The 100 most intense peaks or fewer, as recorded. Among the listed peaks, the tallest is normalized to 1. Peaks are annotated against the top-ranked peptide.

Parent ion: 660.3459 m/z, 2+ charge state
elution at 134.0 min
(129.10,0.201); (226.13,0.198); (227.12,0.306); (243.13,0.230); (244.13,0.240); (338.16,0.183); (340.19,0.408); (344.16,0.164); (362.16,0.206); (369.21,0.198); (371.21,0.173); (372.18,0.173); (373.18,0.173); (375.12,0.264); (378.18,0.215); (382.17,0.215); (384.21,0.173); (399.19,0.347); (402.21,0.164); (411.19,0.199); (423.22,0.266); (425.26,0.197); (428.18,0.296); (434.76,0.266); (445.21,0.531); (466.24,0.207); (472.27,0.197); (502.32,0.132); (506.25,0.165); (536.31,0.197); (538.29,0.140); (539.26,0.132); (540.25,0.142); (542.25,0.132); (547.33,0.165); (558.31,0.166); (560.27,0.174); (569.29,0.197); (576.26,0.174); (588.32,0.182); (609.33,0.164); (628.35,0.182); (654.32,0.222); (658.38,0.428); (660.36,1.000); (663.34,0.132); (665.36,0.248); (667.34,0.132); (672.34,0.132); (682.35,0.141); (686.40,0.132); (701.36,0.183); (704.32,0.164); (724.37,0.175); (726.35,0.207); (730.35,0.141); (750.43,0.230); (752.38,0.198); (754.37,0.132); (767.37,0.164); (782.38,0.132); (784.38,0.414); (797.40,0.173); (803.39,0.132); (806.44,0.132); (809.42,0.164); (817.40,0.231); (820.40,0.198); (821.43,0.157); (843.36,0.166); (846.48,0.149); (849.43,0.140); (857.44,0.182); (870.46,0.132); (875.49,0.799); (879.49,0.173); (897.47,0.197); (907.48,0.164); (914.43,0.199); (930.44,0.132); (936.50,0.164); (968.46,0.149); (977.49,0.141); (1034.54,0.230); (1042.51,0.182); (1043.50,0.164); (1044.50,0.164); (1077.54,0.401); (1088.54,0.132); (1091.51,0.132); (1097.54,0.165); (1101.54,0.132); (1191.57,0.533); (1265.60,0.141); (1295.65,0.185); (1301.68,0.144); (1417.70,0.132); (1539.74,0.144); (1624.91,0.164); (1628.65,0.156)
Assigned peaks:
423.22 y3 +FEK
536.31 y4 +I
665.36 y5 +E
875.49 y7 +PL
1077.54 y9 +SD
539.26 y9(2+)
1191.57 y10 +N
445.21 b4
542.25 b5 +P
784.38 b7 +LE
897.47 b8 +I
428.18 b4-NH3
767.37 b7-NH3
Best match: KNSDPLEIFEK
Confidence in the match: 0.99
Modified residues: none | Chemical formula: C59H94N14O20 | Monoisotopic mass: 1318.6769 Da | Share of listed intensity explained: 21% | Bond coverage: 7 of 10 | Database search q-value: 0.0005 | Precursor neutral mass: 1318.677 Da | Residues whose order the peaks leave open: S3-D4, F9-K11

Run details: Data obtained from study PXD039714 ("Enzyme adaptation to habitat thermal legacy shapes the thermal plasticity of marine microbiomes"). Native proteomes of marine sediment microbial communities from sites along a latitudinal temperature gradient were analysed by shotgun proteomics. The study asks whether enzyme thermal adaptation to habitat temperature (mean annual temperature and variability) explains microbiome thermal plasticity. Sediment microbial proteins extracted, stacking SDS-PAGE gel, in-gel trypsin digestion, C18 StageTip desalting, nanoLC C18 (75 µm x 15 cm) on TripleTOF 5600, searched against site metagenomes. Experimental condition: organism: marine sediment microbial community; material: marine sediment proteome. Digestion protease: trypsin. Acquisition instrument: TripleTOF 5600.